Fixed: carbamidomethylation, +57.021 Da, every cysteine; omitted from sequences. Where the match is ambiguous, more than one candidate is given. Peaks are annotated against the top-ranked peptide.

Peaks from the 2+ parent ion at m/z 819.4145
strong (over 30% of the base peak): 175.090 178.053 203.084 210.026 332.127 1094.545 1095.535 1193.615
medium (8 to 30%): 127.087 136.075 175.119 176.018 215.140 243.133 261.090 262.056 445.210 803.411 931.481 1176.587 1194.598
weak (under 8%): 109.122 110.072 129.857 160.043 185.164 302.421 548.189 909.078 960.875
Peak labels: 136.08 (imm(Y)), 175.09 (a2), 175.12 (y1), 203.08 (b2), 215.14 (internal EI-28), 243.13 (internal EI), 261.09 (internal ME), 332.13 (b3), 445.21 (b4), 931.48 (y7), 1094.55 (y8), 1176.59 (y9-17), 1193.62 (y9)
Peptide candidates:
1. AMEIVYQEEELKR (confidence 0.99)
Error: +0.8 ppm
Intensity explained: 60%
Backbone bonds with an ion: 6 of 12
Residues whose order the peaks leave open: A1-M2, Q7-K12

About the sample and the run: The sample was digested using trypsin. Acquisition instrument: Orbitrap Fusion. Fragments with a clear isotope pattern were recalculated as singly charged ions.